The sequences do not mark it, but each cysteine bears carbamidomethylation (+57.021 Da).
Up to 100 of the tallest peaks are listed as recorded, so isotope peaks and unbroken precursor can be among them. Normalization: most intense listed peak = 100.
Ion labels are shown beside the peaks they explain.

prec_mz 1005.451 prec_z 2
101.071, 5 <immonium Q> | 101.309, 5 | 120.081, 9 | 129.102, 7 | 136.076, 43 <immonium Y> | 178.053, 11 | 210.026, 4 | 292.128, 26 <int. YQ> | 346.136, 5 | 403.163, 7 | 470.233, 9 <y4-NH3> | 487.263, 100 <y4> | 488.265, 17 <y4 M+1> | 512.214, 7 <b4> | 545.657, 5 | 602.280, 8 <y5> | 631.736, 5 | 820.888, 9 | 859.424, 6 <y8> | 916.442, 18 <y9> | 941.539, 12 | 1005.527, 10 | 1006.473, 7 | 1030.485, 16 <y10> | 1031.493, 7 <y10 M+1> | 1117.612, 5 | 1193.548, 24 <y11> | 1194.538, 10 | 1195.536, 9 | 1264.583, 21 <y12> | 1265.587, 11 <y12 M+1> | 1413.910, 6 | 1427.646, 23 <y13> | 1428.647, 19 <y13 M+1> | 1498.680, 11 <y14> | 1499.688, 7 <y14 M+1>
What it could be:
* GYYQAYAYNGGSLDPNTR, secure
Mods: none; Elemental formula: C89H124N24O30; Intensity explained: 75%; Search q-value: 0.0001; Stretches of unproven order: G1-Q4, G11-L13, P15-R18

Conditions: The proteins were cleaved with trypsin. Recorded with HCD fragmentation (instrument: Q Exactive).